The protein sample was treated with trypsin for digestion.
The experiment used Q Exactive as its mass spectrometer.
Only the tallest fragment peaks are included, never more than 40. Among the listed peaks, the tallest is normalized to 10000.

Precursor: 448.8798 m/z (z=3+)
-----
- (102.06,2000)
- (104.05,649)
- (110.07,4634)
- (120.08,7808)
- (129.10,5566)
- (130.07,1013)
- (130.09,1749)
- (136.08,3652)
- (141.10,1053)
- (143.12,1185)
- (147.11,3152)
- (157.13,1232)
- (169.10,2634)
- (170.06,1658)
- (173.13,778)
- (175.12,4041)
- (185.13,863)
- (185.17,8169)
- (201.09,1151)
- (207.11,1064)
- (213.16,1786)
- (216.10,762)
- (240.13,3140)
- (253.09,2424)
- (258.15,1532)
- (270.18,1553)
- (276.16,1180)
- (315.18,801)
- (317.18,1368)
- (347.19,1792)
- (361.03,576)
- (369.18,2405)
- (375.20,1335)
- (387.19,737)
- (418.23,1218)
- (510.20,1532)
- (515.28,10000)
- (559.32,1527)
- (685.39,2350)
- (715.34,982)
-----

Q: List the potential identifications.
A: HDEQFEALAER
Confidence: almost certain

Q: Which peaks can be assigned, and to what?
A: 102.06 imm E, 110.07 imm H, 120.08 imm F, 175.12 y1, 253.09 b2, 375.20 y3, 510.20 b4, 559.32 y5
Probable co-eluting peptide: LVGIPAAEK (2+), giving 147.11 y1, 213.16 b2, 270.18 b3, 276.16 y2, 347.19 y3, 418.23 y4, 515.28 y5, 685.39 y7